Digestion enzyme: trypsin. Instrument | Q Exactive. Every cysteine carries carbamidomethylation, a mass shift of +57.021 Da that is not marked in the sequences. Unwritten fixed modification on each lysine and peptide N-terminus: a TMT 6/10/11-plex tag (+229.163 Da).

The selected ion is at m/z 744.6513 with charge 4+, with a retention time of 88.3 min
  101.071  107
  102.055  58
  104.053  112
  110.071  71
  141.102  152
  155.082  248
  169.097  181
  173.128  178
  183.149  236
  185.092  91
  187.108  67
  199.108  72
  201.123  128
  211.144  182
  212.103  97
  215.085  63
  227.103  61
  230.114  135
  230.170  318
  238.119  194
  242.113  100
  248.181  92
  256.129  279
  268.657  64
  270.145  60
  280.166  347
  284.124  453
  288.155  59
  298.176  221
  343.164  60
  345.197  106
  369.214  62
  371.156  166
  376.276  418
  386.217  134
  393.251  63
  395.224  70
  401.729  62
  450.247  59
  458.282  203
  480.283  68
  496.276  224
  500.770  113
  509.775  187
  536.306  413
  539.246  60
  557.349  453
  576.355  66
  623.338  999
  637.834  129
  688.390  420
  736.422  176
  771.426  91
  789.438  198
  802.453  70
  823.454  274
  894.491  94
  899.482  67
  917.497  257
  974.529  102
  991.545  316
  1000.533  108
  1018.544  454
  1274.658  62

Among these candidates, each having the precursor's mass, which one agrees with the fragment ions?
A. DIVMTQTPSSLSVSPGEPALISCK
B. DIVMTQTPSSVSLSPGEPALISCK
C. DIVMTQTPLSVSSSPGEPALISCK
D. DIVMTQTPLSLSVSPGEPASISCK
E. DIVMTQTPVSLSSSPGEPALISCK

D, which is DIVMTQTPLSLSVSPGEPASISCK.

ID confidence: confident, 99%
Explained peaks: 101.07 (imm Q), 102.06 (imm E), 104.05 (imm M), 141.10 (internal-PA-CO), 155.08 (internal-PG), 169.10 (internal-PA), 173.13 (internal-LS-CO), 183.15 (internal-PL-CO), 185.09 (internal-SP), 187.11 (internal-SV), 199.11 (internal-TP), 201.12 (internal-LS), 211.14 (internal-PL), 212.10 (internal-TQ-H2O), 227.10 (internal-EP), 230.11 (internal-TQ), 230.17 (whole tag), 238.12 (internal-PAS-H2O), 242.11 (internal-SPG), 256.13 (internal-PAS), 268.66 (y2++), 270.15 (internal-SLS-H2O), 280.17 (internal-PLS-H2O), 284.12 (internal-PGE), 288.16 (internal-SLS), 298.18 (internal-PLS), 345.20 (b1), 369.21 (internal-PASI), 371.16 (internal-SPGE), 376.28 (y1), 458.28 (b2), 496.28 (y7++), 536.31 (y2), 539.25 (internal-PGEPAS), 557.35 (b3), 623.34 (y3), 637.83 (y10++), 688.39 (b4), 736.42 (y4), 771.43 (b5-H2O), 789.44 (b5), 823.45 (y5), 894.49 (y6), 899.48 (b6-H2O), 917.50 (b6), 991.55 (y7), 1000.53 (b7-H2O), 1018.54 (b7), 1274.66 (y10)